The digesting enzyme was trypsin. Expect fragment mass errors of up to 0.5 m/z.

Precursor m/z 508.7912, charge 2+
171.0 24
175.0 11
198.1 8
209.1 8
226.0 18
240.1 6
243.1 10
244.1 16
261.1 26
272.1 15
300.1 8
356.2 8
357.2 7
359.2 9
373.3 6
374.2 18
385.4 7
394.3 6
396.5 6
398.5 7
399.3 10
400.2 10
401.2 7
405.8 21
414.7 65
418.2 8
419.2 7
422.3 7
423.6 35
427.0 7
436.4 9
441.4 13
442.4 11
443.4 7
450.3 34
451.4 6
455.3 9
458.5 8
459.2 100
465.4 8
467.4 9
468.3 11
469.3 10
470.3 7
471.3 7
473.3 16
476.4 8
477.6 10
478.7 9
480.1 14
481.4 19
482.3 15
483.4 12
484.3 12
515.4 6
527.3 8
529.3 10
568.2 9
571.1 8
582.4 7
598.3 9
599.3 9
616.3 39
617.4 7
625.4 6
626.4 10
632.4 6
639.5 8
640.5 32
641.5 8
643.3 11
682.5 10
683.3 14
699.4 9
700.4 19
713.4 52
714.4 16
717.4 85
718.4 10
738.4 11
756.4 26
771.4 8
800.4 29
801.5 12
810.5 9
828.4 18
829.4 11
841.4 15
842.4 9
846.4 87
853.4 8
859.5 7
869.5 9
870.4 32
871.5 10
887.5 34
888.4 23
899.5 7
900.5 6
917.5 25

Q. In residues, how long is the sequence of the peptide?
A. 9 residues long.

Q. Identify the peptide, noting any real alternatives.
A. VAETNKINK
Confidence: confident

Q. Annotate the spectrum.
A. b2+ at 171.0, y2-H2O+ at 243.1, y2-NH3+ at 244.1, y2+ at 261.1, a3+ at 272.1, b3+ at 300.1, y3-H2O+ at 356.2, y6++ at 359.2, y3+ at 374.2, b4+ at 401.2, y7++ at 423.6, y8++ at 459.2, y5+ at 616.3, y5+ 13C at 617.4, b6-H2O+ at 625.4, b6+ at 643.3, y6+ at 717.4, y6+ 13C at 718.4, b7-H2O+ at 738.4, b7+ at 756.4, y7-H2O+ at 828.4, y7+ at 846.4, b8-NH3+ at 853.4, b8+ at 870.4, b8+ 13C at 871.5, y8-H2O+ at 899.5, y8+ at 917.5

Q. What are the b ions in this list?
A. b2, b3, b4, b6, b7 and b8.

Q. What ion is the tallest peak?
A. For m/z 459.2, the assignment is y8++: the last 8 residues (AETNKINK), charge 2+.